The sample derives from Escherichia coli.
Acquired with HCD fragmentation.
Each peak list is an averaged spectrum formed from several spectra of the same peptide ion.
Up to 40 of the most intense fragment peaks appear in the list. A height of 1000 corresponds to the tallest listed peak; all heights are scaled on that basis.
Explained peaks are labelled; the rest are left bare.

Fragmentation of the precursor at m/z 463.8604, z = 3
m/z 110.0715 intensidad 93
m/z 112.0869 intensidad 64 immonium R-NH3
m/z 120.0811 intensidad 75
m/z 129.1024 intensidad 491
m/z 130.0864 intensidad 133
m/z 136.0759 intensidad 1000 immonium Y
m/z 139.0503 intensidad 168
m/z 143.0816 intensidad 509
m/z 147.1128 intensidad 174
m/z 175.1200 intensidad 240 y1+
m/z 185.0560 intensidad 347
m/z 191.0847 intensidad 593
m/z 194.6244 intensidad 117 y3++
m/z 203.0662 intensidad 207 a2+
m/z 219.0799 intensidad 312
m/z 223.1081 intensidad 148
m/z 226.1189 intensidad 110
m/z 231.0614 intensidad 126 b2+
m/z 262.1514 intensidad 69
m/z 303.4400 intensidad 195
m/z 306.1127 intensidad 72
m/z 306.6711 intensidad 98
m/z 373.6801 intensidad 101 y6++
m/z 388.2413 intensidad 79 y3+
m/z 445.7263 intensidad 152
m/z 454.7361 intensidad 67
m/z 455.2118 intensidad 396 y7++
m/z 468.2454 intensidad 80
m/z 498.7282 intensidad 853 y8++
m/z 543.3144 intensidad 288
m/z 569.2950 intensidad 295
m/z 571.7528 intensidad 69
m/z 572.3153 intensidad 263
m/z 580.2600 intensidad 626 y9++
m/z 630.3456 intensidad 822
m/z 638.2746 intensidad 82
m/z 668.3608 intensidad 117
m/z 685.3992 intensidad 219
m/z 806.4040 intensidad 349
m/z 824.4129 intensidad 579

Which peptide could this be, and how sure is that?
DDYSYNEDGRR (confidence 99%)

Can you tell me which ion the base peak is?
Ion: immonium Y. m/z: 136.0759. Corresponds to the immonium ion of tyrosine.